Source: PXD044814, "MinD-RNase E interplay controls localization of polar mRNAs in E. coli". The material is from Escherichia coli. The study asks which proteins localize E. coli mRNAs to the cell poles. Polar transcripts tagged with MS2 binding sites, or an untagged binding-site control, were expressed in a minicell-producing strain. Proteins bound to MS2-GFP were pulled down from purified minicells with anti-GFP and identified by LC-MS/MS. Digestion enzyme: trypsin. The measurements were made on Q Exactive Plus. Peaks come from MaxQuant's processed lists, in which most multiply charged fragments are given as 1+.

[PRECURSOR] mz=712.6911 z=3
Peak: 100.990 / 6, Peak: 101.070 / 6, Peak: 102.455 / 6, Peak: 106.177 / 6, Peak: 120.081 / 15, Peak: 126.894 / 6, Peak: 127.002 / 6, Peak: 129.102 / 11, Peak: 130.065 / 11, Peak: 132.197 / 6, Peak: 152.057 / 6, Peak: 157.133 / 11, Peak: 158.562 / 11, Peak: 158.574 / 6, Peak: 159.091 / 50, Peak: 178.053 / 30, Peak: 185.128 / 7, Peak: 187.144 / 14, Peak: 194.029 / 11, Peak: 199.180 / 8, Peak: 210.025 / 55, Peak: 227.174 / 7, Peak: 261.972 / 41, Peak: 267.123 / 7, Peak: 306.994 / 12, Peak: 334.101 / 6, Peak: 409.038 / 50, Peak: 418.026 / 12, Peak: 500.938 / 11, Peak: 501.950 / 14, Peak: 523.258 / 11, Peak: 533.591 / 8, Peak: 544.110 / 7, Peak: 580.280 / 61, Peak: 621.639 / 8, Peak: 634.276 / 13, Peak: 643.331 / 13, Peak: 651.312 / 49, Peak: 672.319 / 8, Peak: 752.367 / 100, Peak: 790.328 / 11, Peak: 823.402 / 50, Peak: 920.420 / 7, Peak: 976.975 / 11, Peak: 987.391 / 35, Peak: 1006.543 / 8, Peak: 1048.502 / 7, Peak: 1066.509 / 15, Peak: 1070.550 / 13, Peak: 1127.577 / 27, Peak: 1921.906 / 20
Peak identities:
y5: 523.26
y6: 580.28
y7: 651.31
y8: 752.37
y9: 823.40
y11: 1066.51
y19: 1921.91
b10: 1070.55
b11: 1127.58
y11-H2O: 1048.50
a2: 187.14
int AL-CO: 157.13
int AL: 185.13
immonium Q: 101.07
immonium F: 120.08
immonium W: 159.09
Assignment: TITDRQGNALGWATAGGSGFR
Reliability: very likely
Mods: none | Chemical formula: C91H142N30O30 | Calculated mass: 2135.0508 Da | Mass error: +0.3 ppm | Share of listed intensity explained: 49% | Backbone bonds with an ion: 8 of 20 | Protein match: Small ribosomal subunit protein uS11 (rpsK, P0A7S1) | Protein positions: 33-53